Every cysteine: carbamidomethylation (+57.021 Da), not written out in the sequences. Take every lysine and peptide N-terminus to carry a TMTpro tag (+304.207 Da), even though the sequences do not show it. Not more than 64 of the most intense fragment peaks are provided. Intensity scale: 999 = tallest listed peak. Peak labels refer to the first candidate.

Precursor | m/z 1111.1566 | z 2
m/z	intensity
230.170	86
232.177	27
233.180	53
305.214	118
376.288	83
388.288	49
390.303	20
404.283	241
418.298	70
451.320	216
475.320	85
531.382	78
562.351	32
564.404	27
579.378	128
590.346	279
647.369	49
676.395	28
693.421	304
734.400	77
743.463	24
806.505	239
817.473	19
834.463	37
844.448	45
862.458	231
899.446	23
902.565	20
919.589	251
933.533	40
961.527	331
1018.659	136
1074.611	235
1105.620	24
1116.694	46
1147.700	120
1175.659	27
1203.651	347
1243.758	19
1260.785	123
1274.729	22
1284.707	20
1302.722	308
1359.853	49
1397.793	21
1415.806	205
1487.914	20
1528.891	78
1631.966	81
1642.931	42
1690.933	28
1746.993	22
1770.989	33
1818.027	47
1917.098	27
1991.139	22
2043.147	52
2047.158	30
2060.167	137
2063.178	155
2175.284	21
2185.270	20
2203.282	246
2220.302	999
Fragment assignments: y1+ at 451.32, y2+ at 579.38, y3+ at 693.42, y4+ at 806.51, y5+ at 919.59, y6+ at 1018.66, y7+ at 1147.70, y8+ at 1260.79, y9+ at 1359.85, y10+ at 1487.91, y12+ at 1631.97, y13+ at 1746.99, y14+ at 1818.03, b1+ at 404.28, b2+ at 475.32, b3+ at 590.35, b4+ at 647.37, b5+ at 734.40, b6+ at 862.46, b7+ at 961.53, b8+ at 1074.61, b9+ at 1203.65, b10+ at 1302.72, b11+ at 1415.81, b12+ at 1528.89, b13+ at 1642.93, b14+ at 1770.99, y3-NH3+ at 676.40, y5-NH3+ at 902.57, y8-NH3+ at 1243.76, b6-H2O+ at 844.45, b10-H2O+ at 1284.71, b11-H2O+ at 1397.79, a1+ at 376.29, a3+ at 562.35, a6+ at 834.46, a7+ at 933.53, a9+ at 1175.66, a10+ at 1274.73, whole tag at 305.21
Ranking:
1) VADGSQVLEVLLNQK (near certain, 99%)
Modifications: only the fixed ones
Elemental formula: C86[13C]14H171N21[15N]4O30
Theoretical neutral mass: 2220.2975 Da
Intensity explained: 68%
Backbone bonds with an ion: 14 of 14
Measured neutral mass: 2220.299 Da
Stretches of unproven order: none

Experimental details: Taxonomy: Rattus norvegicus. Sample conditions: material: hippocampus; time: aged (70 weeks old at start); tmt mix: ethanol gavage and water gavage rats; fraction: 11. Digested with trypsin. Instrument = Q Exactive HF.